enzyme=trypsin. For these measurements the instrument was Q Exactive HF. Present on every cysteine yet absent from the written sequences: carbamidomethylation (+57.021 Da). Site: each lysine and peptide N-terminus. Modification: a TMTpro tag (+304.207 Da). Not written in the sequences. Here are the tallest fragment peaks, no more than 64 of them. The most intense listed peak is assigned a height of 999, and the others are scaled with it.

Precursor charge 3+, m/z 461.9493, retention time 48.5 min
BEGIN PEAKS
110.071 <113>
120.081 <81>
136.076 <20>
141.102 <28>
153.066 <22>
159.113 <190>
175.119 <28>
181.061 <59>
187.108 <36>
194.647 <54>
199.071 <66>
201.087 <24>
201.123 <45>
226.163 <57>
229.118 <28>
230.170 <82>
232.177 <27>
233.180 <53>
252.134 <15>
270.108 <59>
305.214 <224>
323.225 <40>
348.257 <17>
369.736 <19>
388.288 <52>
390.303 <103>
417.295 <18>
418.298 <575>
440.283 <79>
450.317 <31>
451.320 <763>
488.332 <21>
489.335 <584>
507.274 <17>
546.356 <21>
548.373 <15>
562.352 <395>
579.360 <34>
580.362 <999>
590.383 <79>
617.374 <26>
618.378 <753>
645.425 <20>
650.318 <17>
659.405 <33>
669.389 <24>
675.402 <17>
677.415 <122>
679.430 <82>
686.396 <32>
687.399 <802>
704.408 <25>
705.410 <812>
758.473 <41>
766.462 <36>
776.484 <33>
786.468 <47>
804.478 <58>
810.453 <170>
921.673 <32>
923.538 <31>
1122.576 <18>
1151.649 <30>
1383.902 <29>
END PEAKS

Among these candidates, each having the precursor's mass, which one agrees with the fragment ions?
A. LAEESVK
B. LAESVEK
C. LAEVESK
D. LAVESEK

LAESVEK (B).

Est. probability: 99%
Peak annotations: int(SV-CO) 159.113 | int(SV) 187.108 | int(AE) 201.087 | int(VE-CO) 201.123 | y1^2+ 226.163 | int(VE) 229.118 | whole tag 305.214 | a1 390.303 | b1 418.298 | y1 451.320 | b2 489.335 | y2-H2O 562.352 | y2 580.362 | a3 590.383 | b3 618.378 | a4 677.415 | y3 679.430 | b4-H2O 687.399 | b4 705.410 | y4 766.462 | a5 776.484 | b5-H2O 786.468 | b5 804.478